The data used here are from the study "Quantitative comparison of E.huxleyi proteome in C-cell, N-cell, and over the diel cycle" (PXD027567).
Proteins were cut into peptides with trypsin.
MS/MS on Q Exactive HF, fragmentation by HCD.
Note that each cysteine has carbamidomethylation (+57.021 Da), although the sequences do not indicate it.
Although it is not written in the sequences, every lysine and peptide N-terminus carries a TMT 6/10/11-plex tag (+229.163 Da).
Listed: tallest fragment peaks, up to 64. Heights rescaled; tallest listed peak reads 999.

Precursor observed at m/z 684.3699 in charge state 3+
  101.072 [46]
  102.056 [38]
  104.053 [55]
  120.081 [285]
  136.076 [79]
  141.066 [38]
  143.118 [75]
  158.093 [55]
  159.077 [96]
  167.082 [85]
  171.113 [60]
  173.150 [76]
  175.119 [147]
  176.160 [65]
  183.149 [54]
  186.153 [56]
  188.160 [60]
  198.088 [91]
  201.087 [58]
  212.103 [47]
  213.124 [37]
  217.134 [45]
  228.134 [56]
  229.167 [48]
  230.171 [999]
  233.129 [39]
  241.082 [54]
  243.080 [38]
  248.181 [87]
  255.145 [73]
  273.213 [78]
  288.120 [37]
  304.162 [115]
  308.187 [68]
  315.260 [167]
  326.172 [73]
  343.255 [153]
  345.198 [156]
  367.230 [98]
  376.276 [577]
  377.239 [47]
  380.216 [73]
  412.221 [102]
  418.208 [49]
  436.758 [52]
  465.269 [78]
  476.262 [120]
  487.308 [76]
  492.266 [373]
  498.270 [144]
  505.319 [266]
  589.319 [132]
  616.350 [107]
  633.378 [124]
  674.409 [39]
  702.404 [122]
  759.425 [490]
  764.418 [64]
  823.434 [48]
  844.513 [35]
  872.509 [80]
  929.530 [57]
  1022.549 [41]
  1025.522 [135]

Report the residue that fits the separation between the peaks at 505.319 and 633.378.
Subtraction gives 128.059, which matches the residue mass of glutamine (Q) (128.059).

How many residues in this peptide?
15 residues in total.

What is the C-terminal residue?
K = lysine.

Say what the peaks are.
376.276 y1 +K; 505.319 y2 +E; 633.378 y3 +Q; 764.418 y4 +M; 377.239 b1 +F; 492.266 b2 +D; 589.319 b3 +P; 702.404 b4 +L; 759.425 b5 +G; 872.509 b6 +I; 929.530 b7 +G; 487.308 y2-H2O; 616.350 y3-NH3; 308.187 y3-H2O²⁺; 674.409 a4; 844.513 a6; 228.134 internal GIG; 288.120 internal SAE; 326.172 internal DPL; 101.072 imm. Q; 102.056 imm. E; 104.053 imm. M; 120.081 imm. F; 230.171 intact tag

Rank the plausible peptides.
FDPLGIGASAEMQEK (secure)

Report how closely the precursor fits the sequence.
The theoretical m/z is 684.3676, which gives an error of +3.3 ppm.

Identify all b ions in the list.
b1, b2, b3, b4, b5, b6 and b7.

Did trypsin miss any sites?
No, none.